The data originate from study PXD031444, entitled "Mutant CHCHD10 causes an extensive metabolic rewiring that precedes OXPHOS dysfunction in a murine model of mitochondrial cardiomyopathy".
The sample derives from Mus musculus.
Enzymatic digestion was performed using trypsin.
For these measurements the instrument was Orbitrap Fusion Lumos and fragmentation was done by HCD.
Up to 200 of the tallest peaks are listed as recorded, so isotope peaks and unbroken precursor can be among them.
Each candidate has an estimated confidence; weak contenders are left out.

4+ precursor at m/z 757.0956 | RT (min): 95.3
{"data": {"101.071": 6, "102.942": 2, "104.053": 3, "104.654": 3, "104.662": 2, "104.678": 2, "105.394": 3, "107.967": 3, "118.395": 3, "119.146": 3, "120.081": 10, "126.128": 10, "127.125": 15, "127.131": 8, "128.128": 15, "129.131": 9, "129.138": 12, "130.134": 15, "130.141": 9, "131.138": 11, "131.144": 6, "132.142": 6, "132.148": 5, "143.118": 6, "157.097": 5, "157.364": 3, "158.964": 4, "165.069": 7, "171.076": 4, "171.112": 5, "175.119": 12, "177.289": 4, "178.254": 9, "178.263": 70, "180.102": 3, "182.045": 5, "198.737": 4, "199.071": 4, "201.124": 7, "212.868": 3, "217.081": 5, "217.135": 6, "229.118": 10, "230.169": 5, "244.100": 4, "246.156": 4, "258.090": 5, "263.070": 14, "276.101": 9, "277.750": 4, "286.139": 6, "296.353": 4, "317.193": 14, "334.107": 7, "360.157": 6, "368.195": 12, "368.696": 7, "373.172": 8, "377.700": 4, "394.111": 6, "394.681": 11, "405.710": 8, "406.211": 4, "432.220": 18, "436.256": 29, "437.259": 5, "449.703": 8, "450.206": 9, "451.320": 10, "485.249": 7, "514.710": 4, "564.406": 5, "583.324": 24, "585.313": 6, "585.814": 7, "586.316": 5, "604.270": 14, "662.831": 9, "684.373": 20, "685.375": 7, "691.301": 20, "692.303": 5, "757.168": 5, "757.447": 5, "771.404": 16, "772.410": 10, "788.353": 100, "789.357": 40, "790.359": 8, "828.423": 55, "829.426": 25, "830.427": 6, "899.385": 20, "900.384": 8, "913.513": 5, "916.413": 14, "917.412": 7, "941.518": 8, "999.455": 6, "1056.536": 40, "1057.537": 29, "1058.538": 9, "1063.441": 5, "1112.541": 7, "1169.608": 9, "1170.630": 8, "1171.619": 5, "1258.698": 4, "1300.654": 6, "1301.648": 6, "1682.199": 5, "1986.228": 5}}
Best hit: [TMTpro]-MFTSGIDLMDM[Oxidation]ASELM[Oxidation]QPSGDDAAR, 0.80; else [TMTpro]-MFTSGIDLM[Oxidation]DMASELM[Oxidation]QPSGDDAAR, 0.15
The site of the modification is ambiguous.
From protein: Delta(3,5)-Delta(2,4)-dienoyl-CoA isomerase, mitochondrial (Ech1, O35459)
Protein positions: 112-136
Protein's organism: Mus musculus
Peak assignments, taking the likeliest candidate: y1 at 175.119 | y2 at 246.156 | y3 at 317.193 | y4 at 432.220 | y6 at 604.270 | y7 at 691.301 | y8 at 788.353 | y8²⁺ at 394.681 | y9 at 916.413 | y10 at 1063.441 | b1 at 436.256 | b2 at 583.324 | b3 at 684.373 | b4 at 771.404 | b5 at 828.423 | b6 at 941.518 | b7 at 1056.536 | b9 at 1300.654 | y9-NH3 at 899.385 | y9-H2O²⁺ at 449.703 | y10-CH4SO at 999.455 | y11-CH4SO at 1112.541 | a6 at 913.513 | int(GI-CO) at 143.118 | int(GI) at 171.112 | int(SE-H2O) at 199.071 | int(ID-CO) at 201.124 | int(SE) at 217.081 | int(ID) at 229.118 | int(DM[Oxidation]) at 263.070 | int(M[Oxidation]Q) at 276.101 | int(GID) at 286.139 | int(DM[Oxidation]A) at 334.107 | int(DLM) at 360.157 | int(SGID) at 373.172 | int(MDM[Oxidation]) at 394.111 | imm Q at 101.071 | imm M at 104.053 | imm F at 120.081 | reporter ion at 126.128 | reporter ion at 127.125 | reporter ion at 127.131 | reporter ion at 128.128 | reporter ion at 129.131 | reporter ion at 129.138 | reporter ion at 130.134 | reporter ion at 130.141 | reporter ion at 131.138 | reporter ion at 131.144 | reporter ion at 132.142 | reporter ion at 132.148 | b1 iso1 at 437.259 | y9-H2O²⁺ iso1 at 450.206 | b3 iso1 at 685.375 | y7 iso1 at 692.303 | b4 iso1 at 772.410 | y8 iso1 at 789.357 | y8 iso2 at 790.359 | b5 iso1 at 829.426 | b5 iso2 at 830.427 | y9-NH3 iso1 at 900.384 | y9 iso1 at 917.412 | b7 iso1 at 1057.537 | b7 iso2 at 1058.538 | b9 iso1 at 1301.648